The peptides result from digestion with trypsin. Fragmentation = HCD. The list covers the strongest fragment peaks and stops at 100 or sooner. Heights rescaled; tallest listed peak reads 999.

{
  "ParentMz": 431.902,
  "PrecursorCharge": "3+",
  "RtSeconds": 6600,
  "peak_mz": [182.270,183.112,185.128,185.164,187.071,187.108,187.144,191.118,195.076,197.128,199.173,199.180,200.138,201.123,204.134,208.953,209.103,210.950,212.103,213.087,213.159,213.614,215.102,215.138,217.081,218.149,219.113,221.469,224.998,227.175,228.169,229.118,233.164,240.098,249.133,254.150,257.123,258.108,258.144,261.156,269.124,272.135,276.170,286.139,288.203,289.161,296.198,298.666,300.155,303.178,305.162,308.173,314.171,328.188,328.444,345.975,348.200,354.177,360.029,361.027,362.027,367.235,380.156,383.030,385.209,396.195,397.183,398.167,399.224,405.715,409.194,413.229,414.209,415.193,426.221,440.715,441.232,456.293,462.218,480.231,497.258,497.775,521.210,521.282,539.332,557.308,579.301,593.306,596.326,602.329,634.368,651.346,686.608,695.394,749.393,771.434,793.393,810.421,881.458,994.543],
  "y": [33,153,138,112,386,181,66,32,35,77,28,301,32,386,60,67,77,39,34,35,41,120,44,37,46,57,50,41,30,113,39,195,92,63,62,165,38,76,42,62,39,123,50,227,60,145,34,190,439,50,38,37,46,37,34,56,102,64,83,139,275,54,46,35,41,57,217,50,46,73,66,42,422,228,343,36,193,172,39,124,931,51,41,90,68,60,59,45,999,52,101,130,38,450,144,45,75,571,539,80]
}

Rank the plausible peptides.
ADLLADVVAHNR, probability 99%

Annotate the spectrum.
y2 (289.161); y3 (426.221); y3^2 (213.614); y4 (497.258); y4^2 (249.133); y5 (596.326); y5^2 (298.666); y6 (695.394); y6^2 (348.200); y7 (810.421); y7^2 (405.715); y8 (881.458); y8^2 (441.232); y9 (994.543); y9^2 (497.775); b2 (187.071); b3 (300.155); y2-17 (272.135); y3-17 (409.194); y4-17 (480.231); y5-17 (579.301); y7-17 (793.393); int. LA (185.128); int. DV-28 (187.108); int. LL-28 (199.180); int. DL-28 (201.123); int. AH (209.103); int. DV (215.102); int. LL (227.175); int. DL (229.118); int. ADV (286.139); int. VAH (308.173); int. DVV (314.171); int. ADVV (385.209); int. LADV (399.224)

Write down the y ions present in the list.
y2, y3, y4, y5, y6, y7, y8 and y9.

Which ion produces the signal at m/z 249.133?
At m/z 249.133 the ion is y4^2, which denotes the last 4 residues (AHNR), charge 2+.

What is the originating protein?
Geranylgeranyl hydrogenase BchP, putative (CT1232, Q8KD24), residues 375 to 386.